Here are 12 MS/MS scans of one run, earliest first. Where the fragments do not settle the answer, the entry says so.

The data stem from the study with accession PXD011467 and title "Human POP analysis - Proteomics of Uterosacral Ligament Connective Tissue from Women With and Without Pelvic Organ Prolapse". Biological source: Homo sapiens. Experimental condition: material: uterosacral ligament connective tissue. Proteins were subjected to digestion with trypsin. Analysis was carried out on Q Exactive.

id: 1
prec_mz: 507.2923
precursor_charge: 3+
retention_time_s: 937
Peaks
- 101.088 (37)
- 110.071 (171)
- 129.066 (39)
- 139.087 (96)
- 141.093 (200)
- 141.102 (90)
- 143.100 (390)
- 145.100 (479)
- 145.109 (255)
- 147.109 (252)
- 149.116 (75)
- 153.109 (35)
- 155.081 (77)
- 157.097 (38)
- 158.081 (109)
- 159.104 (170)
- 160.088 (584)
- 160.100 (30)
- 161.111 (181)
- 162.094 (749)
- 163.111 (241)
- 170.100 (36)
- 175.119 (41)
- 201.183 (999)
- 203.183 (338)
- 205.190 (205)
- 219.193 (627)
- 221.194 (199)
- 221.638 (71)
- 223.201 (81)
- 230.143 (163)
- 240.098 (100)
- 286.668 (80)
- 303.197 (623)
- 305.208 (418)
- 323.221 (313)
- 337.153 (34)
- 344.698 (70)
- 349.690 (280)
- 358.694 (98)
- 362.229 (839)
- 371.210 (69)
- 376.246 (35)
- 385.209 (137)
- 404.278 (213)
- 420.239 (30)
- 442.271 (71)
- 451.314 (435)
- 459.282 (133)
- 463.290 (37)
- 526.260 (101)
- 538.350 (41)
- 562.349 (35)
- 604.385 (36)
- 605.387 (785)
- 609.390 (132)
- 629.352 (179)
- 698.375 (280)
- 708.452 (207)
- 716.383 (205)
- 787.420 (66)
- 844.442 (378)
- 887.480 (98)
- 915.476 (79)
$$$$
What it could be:
* (itraq8)-GPP(ox)GSAGAPGK(itraq8) - favoured, 75%
Neutral mass: 1518.855 Da
Peak assignments: {"451.314": "y1", "605.387": "y3", "303.197": "y3(2+)", "362.229": "b1", "459.282": "b2", "629.352": "b4", "716.383": "b5", "787.420": "b6", "844.442": "b7", "915.476": "b8", "698.375": "b5-H2O", "887.480": "a8", "305.208": "tag ion"}

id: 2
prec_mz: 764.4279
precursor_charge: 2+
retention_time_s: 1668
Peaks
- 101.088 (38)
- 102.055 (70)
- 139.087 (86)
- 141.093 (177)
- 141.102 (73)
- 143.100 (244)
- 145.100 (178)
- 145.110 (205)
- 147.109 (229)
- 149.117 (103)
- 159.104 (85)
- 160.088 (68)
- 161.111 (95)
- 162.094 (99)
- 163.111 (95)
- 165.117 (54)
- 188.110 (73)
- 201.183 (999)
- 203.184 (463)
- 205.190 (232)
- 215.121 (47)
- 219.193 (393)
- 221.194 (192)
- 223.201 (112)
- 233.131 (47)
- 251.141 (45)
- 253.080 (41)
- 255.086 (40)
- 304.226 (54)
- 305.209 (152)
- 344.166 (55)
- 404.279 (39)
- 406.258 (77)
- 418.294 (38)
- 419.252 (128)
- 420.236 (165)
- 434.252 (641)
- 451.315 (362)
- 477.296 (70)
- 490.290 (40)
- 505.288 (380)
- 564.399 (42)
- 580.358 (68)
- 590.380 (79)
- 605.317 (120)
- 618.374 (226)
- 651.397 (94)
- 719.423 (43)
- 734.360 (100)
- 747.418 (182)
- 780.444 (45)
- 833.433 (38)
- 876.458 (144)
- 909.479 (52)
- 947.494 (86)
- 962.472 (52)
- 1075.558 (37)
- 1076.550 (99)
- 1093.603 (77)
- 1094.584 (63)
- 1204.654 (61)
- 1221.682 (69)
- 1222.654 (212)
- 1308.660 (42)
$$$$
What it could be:
* (itraq8)-EALEEAEK(itraq8) selected as M+1 - secure, 99%
Theoretical neutral mass: 1525.8449 Da | Protein's organism: Homo sapiens | Neutral mass: 1526.841 Da (M+1 peak)
Peak assignments: {"451.315": "y1", "580.358": "y2", "651.397": "y3", "780.444": "y4", "909.479": "y5", "1093.603": "y7", "434.252": "b1", "505.288": "b2", "618.374": "b3", "747.418": "b4", "876.458": "b5", "947.494": "b6", "1076.550": "b7", "406.258": "a1", "477.296": "a2", "590.380": "a3", "719.423": "a4", "102.055": "Imm-E", "305.209": "tag ion"}

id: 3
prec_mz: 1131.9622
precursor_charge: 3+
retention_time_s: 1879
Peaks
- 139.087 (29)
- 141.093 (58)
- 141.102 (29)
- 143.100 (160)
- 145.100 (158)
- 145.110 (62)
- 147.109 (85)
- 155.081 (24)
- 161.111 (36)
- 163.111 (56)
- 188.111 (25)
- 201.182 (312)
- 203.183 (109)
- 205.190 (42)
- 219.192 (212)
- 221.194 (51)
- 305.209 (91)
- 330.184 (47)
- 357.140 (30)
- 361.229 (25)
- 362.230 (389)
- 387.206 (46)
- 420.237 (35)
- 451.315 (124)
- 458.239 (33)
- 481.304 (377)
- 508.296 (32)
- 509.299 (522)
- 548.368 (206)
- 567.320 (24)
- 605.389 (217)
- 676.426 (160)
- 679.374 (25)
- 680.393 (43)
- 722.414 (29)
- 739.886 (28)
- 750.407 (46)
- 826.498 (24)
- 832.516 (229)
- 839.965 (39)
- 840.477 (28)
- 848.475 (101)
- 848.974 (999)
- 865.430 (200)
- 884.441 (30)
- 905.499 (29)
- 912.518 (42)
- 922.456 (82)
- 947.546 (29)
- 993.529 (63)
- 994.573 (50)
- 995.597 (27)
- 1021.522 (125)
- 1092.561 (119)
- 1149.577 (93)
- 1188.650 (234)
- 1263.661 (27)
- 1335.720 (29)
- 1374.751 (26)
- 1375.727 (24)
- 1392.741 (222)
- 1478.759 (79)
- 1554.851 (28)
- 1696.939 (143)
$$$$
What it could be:
* (itraq8)-GEPGVRGAIGSK(itraq8)GESGVDGLMGPAGPK(itraq8) selected as M+1 - uncertain, 60%
Neutral mass: 3392.865 Da (M+1 peak)
Peak assignments: {"451.315": "y1", "548.368": "y2", "605.389": "y3", "676.426": "y4", "1374.751": "y23(2+)", "362.230": "b1", "1696.939": "p(2+)", "305.209": "tag ion"}

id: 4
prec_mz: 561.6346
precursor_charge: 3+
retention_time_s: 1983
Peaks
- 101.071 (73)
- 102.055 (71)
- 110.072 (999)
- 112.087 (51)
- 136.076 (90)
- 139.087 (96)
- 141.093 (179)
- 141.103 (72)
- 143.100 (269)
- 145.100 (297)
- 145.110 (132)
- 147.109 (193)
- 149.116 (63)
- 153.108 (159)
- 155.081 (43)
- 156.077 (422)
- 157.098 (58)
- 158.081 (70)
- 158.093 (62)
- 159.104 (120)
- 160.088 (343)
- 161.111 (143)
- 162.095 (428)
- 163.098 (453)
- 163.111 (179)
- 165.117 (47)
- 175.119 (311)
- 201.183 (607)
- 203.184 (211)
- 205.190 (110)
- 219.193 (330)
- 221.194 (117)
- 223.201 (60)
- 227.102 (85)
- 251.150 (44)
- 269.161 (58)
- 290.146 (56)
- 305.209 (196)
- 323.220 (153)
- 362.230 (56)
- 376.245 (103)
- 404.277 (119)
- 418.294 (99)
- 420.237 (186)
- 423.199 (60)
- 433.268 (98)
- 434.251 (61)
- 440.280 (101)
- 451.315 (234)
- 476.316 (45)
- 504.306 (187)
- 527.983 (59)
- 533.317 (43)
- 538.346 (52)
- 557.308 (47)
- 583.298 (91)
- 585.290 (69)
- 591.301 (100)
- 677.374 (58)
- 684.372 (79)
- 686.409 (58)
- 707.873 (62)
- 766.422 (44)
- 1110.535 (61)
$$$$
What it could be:
* (itraq8)-TTTSAVMVHC(cam)LR selected as M+3 - uncertain, 50%
Neutral mass: 1681.882 Da (M+3 peak)
Peak assignments: {"175.119": "y1", "585.290": "y4", "684.372": "y5", "766.422": "b5", "158.093": "y1-NH3", "677.374": "b4-H2O", "110.072": "Imm-H", "112.087": "Imm-R-NH3"}

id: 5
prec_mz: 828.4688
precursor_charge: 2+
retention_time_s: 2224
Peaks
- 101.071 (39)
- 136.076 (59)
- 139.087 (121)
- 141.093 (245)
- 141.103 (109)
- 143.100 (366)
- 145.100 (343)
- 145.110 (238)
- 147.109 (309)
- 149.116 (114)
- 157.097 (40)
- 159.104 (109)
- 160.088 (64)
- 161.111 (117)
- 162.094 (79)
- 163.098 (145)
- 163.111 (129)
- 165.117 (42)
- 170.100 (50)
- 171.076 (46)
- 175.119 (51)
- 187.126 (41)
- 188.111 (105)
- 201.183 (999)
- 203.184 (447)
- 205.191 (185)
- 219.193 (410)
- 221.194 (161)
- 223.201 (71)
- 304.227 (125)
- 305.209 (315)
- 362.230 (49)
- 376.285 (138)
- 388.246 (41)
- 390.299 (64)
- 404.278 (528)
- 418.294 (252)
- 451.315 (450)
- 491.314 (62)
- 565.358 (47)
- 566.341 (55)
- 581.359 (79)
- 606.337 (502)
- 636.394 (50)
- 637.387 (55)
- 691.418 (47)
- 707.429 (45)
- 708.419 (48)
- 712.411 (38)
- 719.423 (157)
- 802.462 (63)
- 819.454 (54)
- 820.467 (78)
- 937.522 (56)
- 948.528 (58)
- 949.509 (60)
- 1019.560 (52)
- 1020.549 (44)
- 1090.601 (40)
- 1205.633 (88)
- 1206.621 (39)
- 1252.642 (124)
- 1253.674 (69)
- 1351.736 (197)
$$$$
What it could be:
* (itraq8)-VSDLTQAAN(deam)K(itraq8) - secure, 98%
Theoretical neutral mass: 1654.9351 Da | Protein's organism: Homo sapiens | Neutral mass: 1654.923 Da
Peak assignments: {"451.315": "y1", "566.341": "y2", "637.387": "y3", "708.419": "y4", "937.522": "y6", "404.278": "b1", "491.314": "b2", "606.337": "b3", "719.423": "b4", "820.467": "b5", "948.528": "b6", "1019.560": "b7", "1090.601": "b8", "1205.633": "b9", "802.462": "b5-H2O", "376.285": "a1", "819.454": "p-H2O(2+)", "101.071": "Imm-Q", "305.209": "tag ion"}

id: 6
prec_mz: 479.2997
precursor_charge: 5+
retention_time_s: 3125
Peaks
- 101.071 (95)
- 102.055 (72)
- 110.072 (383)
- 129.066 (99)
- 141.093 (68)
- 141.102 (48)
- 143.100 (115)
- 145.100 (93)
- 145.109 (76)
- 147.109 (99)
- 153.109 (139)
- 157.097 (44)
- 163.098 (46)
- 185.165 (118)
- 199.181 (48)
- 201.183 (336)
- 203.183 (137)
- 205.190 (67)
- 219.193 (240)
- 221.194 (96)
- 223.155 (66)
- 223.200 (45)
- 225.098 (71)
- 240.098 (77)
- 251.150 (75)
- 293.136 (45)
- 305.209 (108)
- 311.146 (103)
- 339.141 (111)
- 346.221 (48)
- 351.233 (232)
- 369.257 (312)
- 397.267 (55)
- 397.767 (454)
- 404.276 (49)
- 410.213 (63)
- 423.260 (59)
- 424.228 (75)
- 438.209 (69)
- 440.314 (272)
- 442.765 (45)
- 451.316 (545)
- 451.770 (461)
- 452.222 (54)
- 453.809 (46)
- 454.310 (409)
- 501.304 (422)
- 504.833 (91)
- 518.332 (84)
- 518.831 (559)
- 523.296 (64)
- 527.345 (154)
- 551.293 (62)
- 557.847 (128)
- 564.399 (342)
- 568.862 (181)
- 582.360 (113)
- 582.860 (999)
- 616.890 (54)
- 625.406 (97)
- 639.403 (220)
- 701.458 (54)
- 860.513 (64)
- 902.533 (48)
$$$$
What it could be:
* (itraq8)-K(itraq8)GLEQLLVGGSHLK(itraq8) selected as M+1 - secure, 99%
Theoretical neutral mass: 2390.4777 Da | Protein's organism: Homo sapiens | Neutral mass: 2391.462 Da (M+1 peak)
Peak assignments: {"451.316": "y1", "564.399": "y2", "701.458": "y3", "351.233": "y3(2+)", "423.260": "y5(2+)", "902.533": "y6", "451.770": "y6(2+)", "501.304": "y7(2+)", "557.847": "y8(2+)", "369.257": "b1(2+)", "397.767": "b2(2+)", "454.310": "b3(2+)", "518.831": "b4(2+)", "582.860": "b5(2+)", "639.403": "b6(2+)", "442.765": "y6-H2O(2+)", "157.097": "int(VG)", "223.155": "int(HL-CO)", "225.098": "int(SH)", "251.150": "int(HL)", "339.141": "int(GGSH)", "101.071": "Imm-Q", "102.055": "Imm-E", "110.072": "Imm-H", "305.209": "tag ion"}

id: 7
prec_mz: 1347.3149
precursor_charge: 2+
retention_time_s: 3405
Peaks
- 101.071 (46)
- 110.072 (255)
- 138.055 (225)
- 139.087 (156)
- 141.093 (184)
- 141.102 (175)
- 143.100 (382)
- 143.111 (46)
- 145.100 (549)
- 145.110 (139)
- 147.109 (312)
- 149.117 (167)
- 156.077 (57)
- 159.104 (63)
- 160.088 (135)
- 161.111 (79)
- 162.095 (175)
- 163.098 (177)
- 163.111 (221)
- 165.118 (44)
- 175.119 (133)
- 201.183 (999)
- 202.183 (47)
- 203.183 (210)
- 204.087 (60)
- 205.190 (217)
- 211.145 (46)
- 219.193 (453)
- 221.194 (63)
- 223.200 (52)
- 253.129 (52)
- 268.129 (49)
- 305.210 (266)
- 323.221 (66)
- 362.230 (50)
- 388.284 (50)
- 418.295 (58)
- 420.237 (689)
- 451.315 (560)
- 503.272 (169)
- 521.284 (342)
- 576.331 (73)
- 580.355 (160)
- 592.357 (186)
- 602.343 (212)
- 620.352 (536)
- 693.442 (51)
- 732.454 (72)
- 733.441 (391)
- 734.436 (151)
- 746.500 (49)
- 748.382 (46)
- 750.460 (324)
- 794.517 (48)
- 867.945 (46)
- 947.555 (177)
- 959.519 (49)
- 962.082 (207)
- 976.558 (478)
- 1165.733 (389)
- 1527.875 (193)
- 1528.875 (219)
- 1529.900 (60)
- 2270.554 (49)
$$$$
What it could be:
* (itraq8)-DTVIK(itraq8)PLLVEPEGLEK(itraq8) selected as M+1 - secure, 99%
Theoretical neutral mass: 2691.6190 Da | Protein's organism: Homo sapiens | Neutral mass: 2692.615 Da (M+1 peak)
Peak assignments: {"451.315": "y1", "580.355": "y2", "693.442": "y3", "750.460": "y4", "976.558": "y6", "1527.875": "y11", "420.237": "b1", "521.284": "b2", "620.352": "b3", "733.441": "b4", "1165.733": "b5", "794.517": "b9(2+)", "732.454": "y4-H2O", "959.519": "y6-NH3", "503.272": "b2-H2O", "602.343": "b3-H2O", "592.357": "a3", "746.500": "int(TVIK(itraq8))", "305.210": "tag ion", "1528.875": "y11 13C"}

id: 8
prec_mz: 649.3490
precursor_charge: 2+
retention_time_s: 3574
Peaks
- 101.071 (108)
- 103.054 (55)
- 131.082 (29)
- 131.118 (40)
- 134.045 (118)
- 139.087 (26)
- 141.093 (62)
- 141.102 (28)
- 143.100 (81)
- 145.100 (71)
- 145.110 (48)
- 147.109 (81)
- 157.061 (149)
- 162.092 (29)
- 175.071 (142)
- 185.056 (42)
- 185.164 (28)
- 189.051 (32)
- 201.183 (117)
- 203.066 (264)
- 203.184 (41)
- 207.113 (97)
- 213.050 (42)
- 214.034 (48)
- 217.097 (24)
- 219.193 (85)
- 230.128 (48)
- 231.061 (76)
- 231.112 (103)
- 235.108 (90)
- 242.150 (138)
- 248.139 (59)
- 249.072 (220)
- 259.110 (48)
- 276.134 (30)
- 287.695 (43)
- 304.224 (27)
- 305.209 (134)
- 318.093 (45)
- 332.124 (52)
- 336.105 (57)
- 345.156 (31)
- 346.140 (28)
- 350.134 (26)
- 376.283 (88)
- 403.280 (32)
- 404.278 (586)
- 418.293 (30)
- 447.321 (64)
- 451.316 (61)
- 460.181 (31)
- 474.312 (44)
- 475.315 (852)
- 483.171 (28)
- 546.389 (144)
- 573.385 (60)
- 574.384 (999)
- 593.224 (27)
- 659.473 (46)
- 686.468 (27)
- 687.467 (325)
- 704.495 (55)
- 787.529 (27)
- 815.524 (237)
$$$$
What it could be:
* (itraq8)-VAVIQFSDD - secure, 99%
Theoretical neutral mass: 1296.6868 Da | Protein's organism: Homo sapiens | Neutral mass: 1296.683 Da
Peak assignments: {"134.045": "y1", "249.072": "y2", "336.105": "y3", "483.171": "y4", "404.278": "b1", "475.315": "b2", "574.384": "b3", "687.467": "b4", "815.524": "b5", "231.061": "y2-H2O", "318.093": "y3-H2O", "593.224": "y5-H2O", "376.283": "a1", "447.321": "a2", "546.389": "a3", "659.473": "a4", "787.529": "a5", "175.071": "int(SD-CO)", "185.056": "int(SD-H2O)", "203.066": "int(SD)", "207.113": "int(FS-CO)", "217.097": "int(FS-H2O)", "235.108": "int(FS)", "242.150": "int(IQ)", "248.139": "int(QF-CO)", "276.134": "int(QF)", "332.124": "int(FSD-H2O)", "350.134": "int(FSD)", "101.071": "Imm-Q", "305.209": "tag ion"}

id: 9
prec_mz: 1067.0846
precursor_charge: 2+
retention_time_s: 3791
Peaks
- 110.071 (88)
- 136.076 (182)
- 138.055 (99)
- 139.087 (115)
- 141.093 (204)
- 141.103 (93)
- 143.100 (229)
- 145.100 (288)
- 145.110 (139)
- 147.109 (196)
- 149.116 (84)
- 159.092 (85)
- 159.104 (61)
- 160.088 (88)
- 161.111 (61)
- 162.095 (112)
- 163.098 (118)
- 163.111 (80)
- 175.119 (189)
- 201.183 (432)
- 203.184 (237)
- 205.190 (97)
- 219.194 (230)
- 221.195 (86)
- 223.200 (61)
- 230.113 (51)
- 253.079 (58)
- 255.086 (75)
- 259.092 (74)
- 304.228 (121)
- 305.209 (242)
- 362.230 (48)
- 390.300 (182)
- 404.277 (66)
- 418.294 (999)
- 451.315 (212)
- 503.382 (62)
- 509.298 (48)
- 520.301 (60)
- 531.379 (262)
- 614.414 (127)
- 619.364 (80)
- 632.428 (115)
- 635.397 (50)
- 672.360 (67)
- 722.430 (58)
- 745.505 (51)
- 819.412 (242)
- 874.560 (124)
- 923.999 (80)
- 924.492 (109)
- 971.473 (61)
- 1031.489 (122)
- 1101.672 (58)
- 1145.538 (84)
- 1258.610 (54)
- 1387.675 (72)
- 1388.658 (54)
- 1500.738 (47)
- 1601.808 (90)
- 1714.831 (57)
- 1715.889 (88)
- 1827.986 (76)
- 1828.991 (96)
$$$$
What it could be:
* (itraq8)-LITIEINPDC(cam)AAITQR selected as M+1 - secure, 99%
Theoretical neutral mass: 2131.1614 Da | Protein's organism: Homo sapiens | Neutral mass: 2132.155 Da (M+1 peak)
Peak assignments: {"175.119": "y1", "819.412": "y7", "1031.489": "y9", "1145.538": "y10", "1258.610": "y11", "1387.675": "y12", "1500.738": "y13", "1601.808": "y14", "418.294": "b1", "531.379": "b2", "632.428": "b3", "745.505": "b4", "874.560": "b5", "1101.672": "b7", "614.414": "b3-H2O", "390.300": "a1", "503.382": "a2", "305.209": "tag ion"}

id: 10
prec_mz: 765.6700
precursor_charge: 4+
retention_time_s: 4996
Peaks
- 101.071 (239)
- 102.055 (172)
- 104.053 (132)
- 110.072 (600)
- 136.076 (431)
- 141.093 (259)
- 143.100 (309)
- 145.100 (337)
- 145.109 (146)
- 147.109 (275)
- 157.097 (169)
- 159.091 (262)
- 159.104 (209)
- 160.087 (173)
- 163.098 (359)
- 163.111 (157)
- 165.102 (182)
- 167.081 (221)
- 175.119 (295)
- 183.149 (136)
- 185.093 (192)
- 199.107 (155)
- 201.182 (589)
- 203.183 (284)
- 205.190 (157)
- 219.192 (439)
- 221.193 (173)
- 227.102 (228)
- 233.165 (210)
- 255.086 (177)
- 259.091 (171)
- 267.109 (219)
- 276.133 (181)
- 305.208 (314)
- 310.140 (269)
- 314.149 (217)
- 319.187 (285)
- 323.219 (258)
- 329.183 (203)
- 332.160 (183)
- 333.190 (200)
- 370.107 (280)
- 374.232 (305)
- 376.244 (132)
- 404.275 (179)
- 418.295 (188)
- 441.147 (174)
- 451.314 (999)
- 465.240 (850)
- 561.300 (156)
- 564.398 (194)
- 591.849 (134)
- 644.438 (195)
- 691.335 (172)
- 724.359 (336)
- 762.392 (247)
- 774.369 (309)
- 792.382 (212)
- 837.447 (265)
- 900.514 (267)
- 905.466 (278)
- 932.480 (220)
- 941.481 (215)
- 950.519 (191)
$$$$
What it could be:
* (itraq8)-ADK(itraq8)DQANDGLSSALLILYLDSAR selected as M+2 - probable, 85%
Theoretical neutral mass: 3056.6604 Da | Protein's organism: Homo sapiens | Neutral mass: 3058.651 Da (M+2 peak)
Peak assignments: {"175.119": "y1", "333.190": "y3", "561.300": "y5", "724.359": "y6", "837.447": "y7", "950.519": "y8", "376.244": "b1", "762.392": "b9(2+)", "941.481": "b13(2+)", "932.480": "b13-H2O(2+)", "101.071": "Imm-Q", "136.076": "Imm-Y"}

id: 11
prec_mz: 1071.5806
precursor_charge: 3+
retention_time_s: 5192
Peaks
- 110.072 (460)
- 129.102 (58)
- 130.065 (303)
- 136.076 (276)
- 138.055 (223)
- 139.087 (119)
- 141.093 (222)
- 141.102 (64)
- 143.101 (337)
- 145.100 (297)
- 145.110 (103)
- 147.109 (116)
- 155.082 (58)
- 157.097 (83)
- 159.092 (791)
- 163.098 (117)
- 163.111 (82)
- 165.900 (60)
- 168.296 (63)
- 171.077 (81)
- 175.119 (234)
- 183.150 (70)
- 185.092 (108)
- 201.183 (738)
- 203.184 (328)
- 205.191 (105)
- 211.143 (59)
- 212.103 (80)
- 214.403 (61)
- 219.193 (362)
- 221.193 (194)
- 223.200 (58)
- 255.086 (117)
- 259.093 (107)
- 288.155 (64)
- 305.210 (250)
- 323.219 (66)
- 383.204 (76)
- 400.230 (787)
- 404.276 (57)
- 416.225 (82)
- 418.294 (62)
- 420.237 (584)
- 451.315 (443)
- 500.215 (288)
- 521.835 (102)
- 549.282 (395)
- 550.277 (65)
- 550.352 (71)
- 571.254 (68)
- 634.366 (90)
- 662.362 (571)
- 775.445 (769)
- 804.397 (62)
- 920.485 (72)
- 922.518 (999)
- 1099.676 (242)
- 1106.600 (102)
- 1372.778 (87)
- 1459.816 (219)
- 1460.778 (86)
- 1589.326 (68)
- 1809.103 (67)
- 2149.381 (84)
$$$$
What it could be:
* (itraq8)-DELLFPSWEALFSGSEGPLK(itraq8)PGAR selected as M+1 - secure, 99%
Theoretical neutral mass: 3210.7175 Da | Protein's organism: Homo sapiens | Neutral mass: 3211.720 Da (M+1 peak)
Peak assignments: {"175.119": "y1", "400.230": "y4", "521.835": "y7(2+)", "1099.676": "y8", "550.352": "y8(2+)", "1372.778": "y11", "1459.816": "y12", "420.237": "b1", "549.282": "b2", "662.362": "b3", "775.445": "b4", "922.518": "b5", "1106.600": "b7", "383.204": "y4-NH3", "634.366": "a3", "155.082": "int(GP)", "157.097": "int(PS-CO)", "183.150": "int(PL-CO)", "185.092": "int(PS)", "211.143": "int(PL)", "500.215": "int(PSWE)", "159.092": "Imm-W", "305.210": "tag ion"}

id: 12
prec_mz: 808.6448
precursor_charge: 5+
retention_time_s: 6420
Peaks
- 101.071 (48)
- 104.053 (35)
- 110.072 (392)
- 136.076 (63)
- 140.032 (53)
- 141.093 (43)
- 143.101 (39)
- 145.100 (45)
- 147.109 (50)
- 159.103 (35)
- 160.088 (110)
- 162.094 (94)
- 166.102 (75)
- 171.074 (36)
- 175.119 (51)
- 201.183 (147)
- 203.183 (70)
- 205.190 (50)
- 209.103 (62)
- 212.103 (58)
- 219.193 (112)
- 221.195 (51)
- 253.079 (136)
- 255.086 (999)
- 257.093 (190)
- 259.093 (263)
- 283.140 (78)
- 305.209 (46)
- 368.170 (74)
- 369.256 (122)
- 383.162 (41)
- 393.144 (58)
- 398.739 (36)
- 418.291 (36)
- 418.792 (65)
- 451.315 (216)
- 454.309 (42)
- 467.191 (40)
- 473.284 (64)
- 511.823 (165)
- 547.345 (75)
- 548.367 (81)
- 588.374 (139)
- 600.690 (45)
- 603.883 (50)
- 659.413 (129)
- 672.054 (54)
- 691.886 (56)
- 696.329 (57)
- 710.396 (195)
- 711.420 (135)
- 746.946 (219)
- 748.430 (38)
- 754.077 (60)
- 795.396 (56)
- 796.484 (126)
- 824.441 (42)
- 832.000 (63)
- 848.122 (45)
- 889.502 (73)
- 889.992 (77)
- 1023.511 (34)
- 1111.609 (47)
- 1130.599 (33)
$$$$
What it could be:
* (itraq8)-K(itraq8)VADALTNAVAHVDDMPNALSALSDLHAHK(itraq8) selected as M+2 - probable, 90%
* (itraq8)-K(itraq8)VADALTNAVAHVDDMPN(deam)ALSALSDLHAHK(itraq8) selected as M+1 - outside chance, 10%
A deamidated peptide is hard to tell from a heavier isotope of the unmodified one.
Theoretical neutral mass: 4036.1932 Da | Protein's organism: Homo sapiens | Neutral mass: 4038.188 Da (M+2 peak)
Peak assignments (best match): {"451.315": "y1", "588.374": "y2", "659.413": "y3", "398.739": "y4(2+)", "1111.609": "y7", "691.886": "y10(2+)", "748.430": "y11(2+)", "889.502": "y14(2+)", "369.256": "b1(2+)", "418.792": "b2(2+)", "454.309": "b3(2+)", "511.823": "b4(2+)", "547.345": "b5(2+)", "603.883": "b6(2+)", "711.420": "b8(2+)", "746.946": "b9(2+)", "832.000": "b11(2+)", "600.690": "b12(3+)", "672.054": "b14(3+)", "710.396": "b15(3+)", "1130.599": "b16(2+)", "754.077": "b16(3+)", "824.441": "b18(3+)", "848.122": "b19(3+)", "209.103": "int(AH)", "212.103": "int(PN)", "283.140": "int(PNA)", "104.053": "Imm-M", "110.072": "Imm-H", "305.209": "tag ion"}